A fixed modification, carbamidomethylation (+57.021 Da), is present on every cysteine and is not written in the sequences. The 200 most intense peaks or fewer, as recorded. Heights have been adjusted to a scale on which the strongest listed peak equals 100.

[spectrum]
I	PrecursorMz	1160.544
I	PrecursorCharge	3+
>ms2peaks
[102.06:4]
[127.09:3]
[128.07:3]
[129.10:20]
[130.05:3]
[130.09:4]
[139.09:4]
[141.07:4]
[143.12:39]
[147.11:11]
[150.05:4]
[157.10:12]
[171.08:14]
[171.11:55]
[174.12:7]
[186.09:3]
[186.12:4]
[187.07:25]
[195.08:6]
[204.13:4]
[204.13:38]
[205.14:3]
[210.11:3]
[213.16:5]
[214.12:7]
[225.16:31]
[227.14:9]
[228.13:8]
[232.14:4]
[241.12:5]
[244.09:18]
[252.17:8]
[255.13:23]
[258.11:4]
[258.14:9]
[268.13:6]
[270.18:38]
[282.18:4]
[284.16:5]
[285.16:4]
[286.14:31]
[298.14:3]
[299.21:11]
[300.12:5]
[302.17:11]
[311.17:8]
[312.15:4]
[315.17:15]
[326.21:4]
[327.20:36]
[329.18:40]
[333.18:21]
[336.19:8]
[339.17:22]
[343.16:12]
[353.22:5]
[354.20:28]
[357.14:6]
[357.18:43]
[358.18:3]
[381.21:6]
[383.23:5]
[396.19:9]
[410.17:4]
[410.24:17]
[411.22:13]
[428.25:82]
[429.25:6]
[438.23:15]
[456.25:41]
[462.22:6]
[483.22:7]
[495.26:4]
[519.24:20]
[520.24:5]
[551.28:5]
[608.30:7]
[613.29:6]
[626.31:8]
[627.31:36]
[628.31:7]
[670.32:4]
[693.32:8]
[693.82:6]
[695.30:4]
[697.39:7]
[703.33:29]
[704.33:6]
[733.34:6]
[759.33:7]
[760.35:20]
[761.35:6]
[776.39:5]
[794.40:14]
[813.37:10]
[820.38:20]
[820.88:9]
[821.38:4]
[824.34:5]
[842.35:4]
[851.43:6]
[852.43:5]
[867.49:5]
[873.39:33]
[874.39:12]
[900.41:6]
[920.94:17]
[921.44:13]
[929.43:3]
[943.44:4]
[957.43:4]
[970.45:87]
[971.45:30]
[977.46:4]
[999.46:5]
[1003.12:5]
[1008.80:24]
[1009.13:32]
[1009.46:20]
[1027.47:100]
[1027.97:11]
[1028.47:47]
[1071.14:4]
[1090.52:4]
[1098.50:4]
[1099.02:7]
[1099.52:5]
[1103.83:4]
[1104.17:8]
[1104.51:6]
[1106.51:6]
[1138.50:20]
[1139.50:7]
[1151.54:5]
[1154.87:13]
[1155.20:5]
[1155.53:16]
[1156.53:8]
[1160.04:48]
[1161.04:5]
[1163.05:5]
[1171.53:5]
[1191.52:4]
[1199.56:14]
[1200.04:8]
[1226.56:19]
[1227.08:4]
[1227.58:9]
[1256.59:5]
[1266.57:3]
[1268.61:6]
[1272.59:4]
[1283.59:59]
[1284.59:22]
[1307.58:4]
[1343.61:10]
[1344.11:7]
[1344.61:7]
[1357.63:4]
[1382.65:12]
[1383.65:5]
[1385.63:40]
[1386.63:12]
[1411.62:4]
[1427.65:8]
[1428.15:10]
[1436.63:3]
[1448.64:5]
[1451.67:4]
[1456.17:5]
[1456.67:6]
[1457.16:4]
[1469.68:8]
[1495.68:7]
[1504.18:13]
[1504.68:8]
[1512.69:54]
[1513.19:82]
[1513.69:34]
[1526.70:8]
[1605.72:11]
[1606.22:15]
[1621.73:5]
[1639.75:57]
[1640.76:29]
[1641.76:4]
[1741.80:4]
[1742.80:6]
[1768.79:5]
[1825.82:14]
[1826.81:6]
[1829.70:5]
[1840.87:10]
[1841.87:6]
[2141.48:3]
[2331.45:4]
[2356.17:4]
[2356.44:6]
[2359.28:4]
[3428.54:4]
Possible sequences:
  GLVGEP(ox)GP(ox)AGSKGESGNKGEP(ox)GSVGAQGPP(ox)GPSGEEGK (0.30)
What each peak is: 147.11 -> y1; 204.13 -> y2; 333.18 -> y3; 462.22 -> y4; 519.24 -> y5; 703.33 -> y7; 760.35 -> y8; 873.39 -> y9; 970.45 -> y10; 1027.47 -> y11; 1155.53 -> y12; 1226.56 -> y13; 1283.59 -> y14; 1382.65 -> y15; 1469.68 -> y16; 1639.75 -> y18; 820.38 -> y18^2; 1768.79 -> y19; 1825.82 -> y20; 1106.51 -> y24^2; 1427.65 -> y31^2; 1456.17 -> y32^2; 1512.69 -> y33^2; 1605.72 -> y35^2; 1103.83 -> y36^3; 171.11 -> b2; 270.18 -> b3; 327.20 -> b4; 456.25 -> b5; 626.31 -> b7; 1268.61 -> b14; 1526.70 -> b17; 1840.87 -> b20; 920.94 -> b20^2; 977.46 -> b21^2; 1099.02 -> b24^2; 1163.05 -> b26^2; 129.10 -> y1-H2O; 130.09 -> y1-NH3; 186.12 -> y2-H2O; 315.17 -> y3-H2O; 343.16 -> y7-H2O^2; 1138.50 -> y12-NH3; 1266.57 -> y14-NH3; 1451.67 -> y16-H2O; 1621.73 -> y18-H2O; 1504.18 -> y33-NH3^2; 252.17 -> b3-H2O; 438.23 -> b5-H2O; 551.28 -> b6-H2O; 608.30 -> b7-H2O; 143.12 -> a2; 299.21 -> a4; 428.25 -> a5; 1154.87 -> parent-NH3^3; 157.10 -> int VG; 171.08 -> int P(ox)G; 186.09 -> int QG; 187.07 -> int GE; 213.16 -> int LV; 228.13 -> int VGA; 258.11 -> int P(ox)GS; 268.13 -> int GPP(ox); 286.14 -> int VGE; 300.12 -> int GEP(ox); 357.14 -> int GEP(ox)G; 357.18 -> int P(ox)GSV; 396.19 -> int QGPP(ox); 102.06 -> Imm-E; 205.14 -> y2+i; 358.18 -> int P(ox)GSV+i; 429.25 -> a5+i; 520.24 -> y5+i; 704.33 -> y7+i; 761.35 -> y8+i; 820.88 -> y18^2+i; 821.38 -> y18^2+2i; 874.39 -> y9+i; 921.44 -> b20^2+i; 971.45 -> y10+i; 1028.47 -> y11+i; 1099.52 -> b24^2+i; 1104.17 -> y36^3+i; 1104.51 -> y36^3+2i; 1139.50 -> y12-NH3+i; 1155.20 -> parent-NH3^3+i; 1156.53 -> y12+i; 1227.58 -> y13+i; 1284.59 -> y14+i; 1383.65 -> y15+i; 1428.15 -> y31^2+i; 1456.67 -> y32^2+i; 1457.16 -> y32^2+2i; 1504.68 -> y33-NH3^2+i; 1513.19 -> y33^2+i; 1513.69 -> y33^2+2i; 1606.22 -> y35^2+i; 1640.76 -> y18+i; 1641.76 -> y18+2i; 1826.81 -> y20+i; 1841.87 -> b20+i

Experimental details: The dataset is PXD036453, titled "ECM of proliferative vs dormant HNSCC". The study's record names Homo sapiens and Mus musculus. Recorded for this sample: strain: HEp3; material: tumor xenograft; health: head and neck squamous cell carcinoma; tumor state: proliferative; extract: decellularized ECM-enriched insoluble fraction. Proteolytic enzyme: trypsin. The data come from LTQ Orbitrap Velos.